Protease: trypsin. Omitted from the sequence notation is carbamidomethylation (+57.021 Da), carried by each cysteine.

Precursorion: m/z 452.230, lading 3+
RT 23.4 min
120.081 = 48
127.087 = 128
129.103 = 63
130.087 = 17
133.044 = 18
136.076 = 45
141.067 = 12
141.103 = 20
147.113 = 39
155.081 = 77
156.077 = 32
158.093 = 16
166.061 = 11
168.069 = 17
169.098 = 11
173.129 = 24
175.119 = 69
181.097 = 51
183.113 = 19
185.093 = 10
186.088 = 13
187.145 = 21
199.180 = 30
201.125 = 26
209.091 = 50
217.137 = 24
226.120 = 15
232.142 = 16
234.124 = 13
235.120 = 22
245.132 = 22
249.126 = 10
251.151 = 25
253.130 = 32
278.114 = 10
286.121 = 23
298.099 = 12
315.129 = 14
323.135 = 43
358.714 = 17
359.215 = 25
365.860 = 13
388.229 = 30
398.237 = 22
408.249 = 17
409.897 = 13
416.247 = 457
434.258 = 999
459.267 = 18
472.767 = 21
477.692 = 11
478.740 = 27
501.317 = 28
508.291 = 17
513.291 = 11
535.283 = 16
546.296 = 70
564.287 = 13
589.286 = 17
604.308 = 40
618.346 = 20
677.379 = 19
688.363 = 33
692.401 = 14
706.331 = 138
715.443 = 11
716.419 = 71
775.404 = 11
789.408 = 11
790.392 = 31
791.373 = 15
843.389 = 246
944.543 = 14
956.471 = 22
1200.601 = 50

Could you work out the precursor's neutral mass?
1353.668 Da = 3 × (m/z − 1.00728).

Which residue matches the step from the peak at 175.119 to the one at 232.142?
Delta = 57.023; match: glycine (G) (residue mass 57.021).

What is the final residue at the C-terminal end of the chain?
It is arginine (R).

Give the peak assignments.
ion	m/z
a2	127.087
imm(C(cam))	133.044
b2	155.081
y1-NH3	158.093
y1	175.119
y2	232.142
b3	286.121
y4	388.229
y5	459.267
y9++	478.740
y10++	535.283
y6	546.296
y7	706.331
b7-H2O	791.373
y8	843.389
y9	956.471
y11	1200.601

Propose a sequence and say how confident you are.
GPMIIHCSAGVGR (confidence 0.99)